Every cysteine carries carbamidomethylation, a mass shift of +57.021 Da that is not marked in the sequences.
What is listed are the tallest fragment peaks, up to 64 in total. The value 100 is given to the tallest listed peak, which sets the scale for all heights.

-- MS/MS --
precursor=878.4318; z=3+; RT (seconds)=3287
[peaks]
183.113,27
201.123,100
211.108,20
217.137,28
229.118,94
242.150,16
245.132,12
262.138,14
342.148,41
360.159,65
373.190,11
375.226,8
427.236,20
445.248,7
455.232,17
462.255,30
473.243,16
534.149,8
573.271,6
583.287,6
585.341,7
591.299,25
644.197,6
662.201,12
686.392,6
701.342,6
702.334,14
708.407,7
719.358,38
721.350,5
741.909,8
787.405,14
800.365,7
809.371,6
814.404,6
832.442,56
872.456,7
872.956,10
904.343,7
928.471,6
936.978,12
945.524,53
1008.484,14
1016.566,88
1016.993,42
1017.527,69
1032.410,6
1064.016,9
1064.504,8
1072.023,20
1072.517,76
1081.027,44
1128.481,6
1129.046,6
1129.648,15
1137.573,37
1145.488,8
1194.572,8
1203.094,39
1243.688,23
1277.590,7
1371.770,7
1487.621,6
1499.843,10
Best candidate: EVMIQCEEDQKNIALLQESLDK
Reliability: 99%
Modified residues: only the fixed ones | Chemical formula: C110H185N29O41S2 | Calculated mass: 2632.2724 Da | Precursor mass error: +0.4 ppm | Explained intensity: 84% | Bonds covered: 18 of 21 | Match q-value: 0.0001 | Source protein: Paramyosin (PSYICH_LOCUS13448, A0A9P0GES1) | Taxon: Psylliodes chrysocephalus | Residues the ladder does not order: E1-V2, E8-D9, D21-K22
Explained peaks:
  201.123 a2
  229.118 b2
  1016.566 y9
  1072.517 y18-NH3 2+
  360.159 b3
  832.442 y7
  945.524 y8
  1081.027 y18 2+
  1016.993 y17 2+
  342.148 b3-H2O
  1203.094 y20 2+
  719.358 y6
  1137.573 y19 2+
  462.255 y4
  217.137 int MI-CO
  591.299 y5
  1243.688 y11
  211.108 b2-H2O
  1072.023 y18-H2O 2+
  455.232 b4-H2O
  242.150 int IQ
  473.243 b4
  1129.648 y10
  262.138 y2
  702.334 y6-NH3
  1008.484 y17-NH3 2+
  245.132 int MI
  936.978 y16 2+
  373.190 int MIQ
  1499.843 y13
  872.956 y15 2+ isotope
  375.226 y3
  534.149 int CEED
  741.909 y13-NH3 2+
  1194.572 y20-NH3 2+
  800.365 b13-H2O 2+
  872.456 y15 2+
  445.248 a4
  1371.770 y12
  583.287 b5-H2O
  701.342 y6-H2O
  1487.621 b12-NH3
  928.471 y16-NH3 2+
  1129.046 y19-NH3 2+
  809.371 b13 2+
  686.392 y12 2+

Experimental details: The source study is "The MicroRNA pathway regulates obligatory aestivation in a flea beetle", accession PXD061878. Taxonomy: Psylliodes chrysocephalus. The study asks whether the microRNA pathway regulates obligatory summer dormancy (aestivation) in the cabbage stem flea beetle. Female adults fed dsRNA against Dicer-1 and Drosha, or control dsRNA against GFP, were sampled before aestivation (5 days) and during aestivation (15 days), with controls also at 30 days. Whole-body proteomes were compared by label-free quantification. Recorded for this sample: material: whole body, adult females (pool of 4). The digestion used trypsin. The spectra come from Q Exactive, and fragmentation was by HCD.